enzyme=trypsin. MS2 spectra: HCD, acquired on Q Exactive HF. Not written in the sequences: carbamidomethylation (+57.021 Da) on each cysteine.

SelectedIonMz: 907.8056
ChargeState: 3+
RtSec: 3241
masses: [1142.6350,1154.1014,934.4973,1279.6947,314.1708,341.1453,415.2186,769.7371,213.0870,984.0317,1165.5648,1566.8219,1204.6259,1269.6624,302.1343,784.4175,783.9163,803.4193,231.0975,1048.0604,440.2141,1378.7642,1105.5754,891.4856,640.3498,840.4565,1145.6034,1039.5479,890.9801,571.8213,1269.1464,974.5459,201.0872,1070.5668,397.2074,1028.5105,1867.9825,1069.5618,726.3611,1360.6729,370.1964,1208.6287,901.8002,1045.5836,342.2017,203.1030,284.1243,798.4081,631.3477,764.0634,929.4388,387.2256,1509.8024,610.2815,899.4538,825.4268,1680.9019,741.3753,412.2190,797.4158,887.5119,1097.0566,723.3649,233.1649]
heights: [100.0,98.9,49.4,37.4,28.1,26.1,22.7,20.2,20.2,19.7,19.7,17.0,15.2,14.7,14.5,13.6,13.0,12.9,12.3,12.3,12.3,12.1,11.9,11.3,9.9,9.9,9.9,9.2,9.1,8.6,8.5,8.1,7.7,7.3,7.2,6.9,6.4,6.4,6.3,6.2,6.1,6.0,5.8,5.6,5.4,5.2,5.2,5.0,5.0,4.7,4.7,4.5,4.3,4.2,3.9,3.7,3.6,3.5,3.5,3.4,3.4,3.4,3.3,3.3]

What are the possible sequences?
LAETPDQVSTLGMVHPASMQNLLLR (prob. 0.99)

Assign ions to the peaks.
AE internal = 201.0872, ET-CO internal = 203.1030, PD internal = 213.0870, ET internal = 231.0975, AET-H2O internal = 284.1243, AET internal = 302.1343, b3 = 314.1708, PDQ internal = 341.1453, a4 = 387.2256, b4-H2O = 397.2074, b4 = 415.2186, PDQV internal = 440.2141, y10++ = 571.8213, y11-H2O++ = 631.3477, y11++ = 640.3498, y14++ = 783.9163, y14++ 13C = 784.4175, y22+++ = 803.4193, y15++ = 840.4565, y7 = 887.5119, y16++ = 890.9801, y16++ 13C = 891.4856, precursor-H2O+++ = 901.8002, y17++ = 934.4973, y8 = 974.5459, y18++ = 984.0317, y19-NH3++ = 1039.5479, y9 = 1045.5836, y19++ = 1048.0604, y20-NH3++ = 1097.0566, y20++ = 1105.5754, y10 = 1142.6350, y21++ = 1154.1014, y22++ = 1204.6259, y23++ = 1269.1464, y11 = 1279.6947, y12 = 1378.7642, y13 = 1509.8024, y14 = 1566.8219, y17 = 1867.9825